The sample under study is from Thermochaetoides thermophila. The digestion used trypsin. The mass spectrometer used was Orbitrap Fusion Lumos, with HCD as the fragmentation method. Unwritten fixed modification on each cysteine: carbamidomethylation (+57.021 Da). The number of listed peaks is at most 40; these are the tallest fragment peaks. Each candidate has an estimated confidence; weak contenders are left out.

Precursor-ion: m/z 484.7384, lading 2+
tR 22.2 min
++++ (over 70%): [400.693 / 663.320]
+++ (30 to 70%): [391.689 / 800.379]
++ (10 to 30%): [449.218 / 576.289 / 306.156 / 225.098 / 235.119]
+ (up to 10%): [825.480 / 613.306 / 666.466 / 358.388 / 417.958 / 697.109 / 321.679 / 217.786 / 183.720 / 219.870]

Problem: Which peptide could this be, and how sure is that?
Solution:
  APHSGASWR (very high)

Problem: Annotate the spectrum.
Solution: int. HS at 225.10, int. PH at 235.12, b3 at 306.16, y7-H2O^2 at 391.69, y7^2 at 400.69, y8^2 at 449.22, y5 at 576.29, y6 at 663.32, y7 at 800.38

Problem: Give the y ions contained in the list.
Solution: y5, y6, y7 and y8.

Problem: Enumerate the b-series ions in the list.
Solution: b3.

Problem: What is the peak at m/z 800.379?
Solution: The identity of the m/z 800.379 peak is y7: the last 7 residues (HSGASWR), charge 1+.

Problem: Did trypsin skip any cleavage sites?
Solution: No site was missed.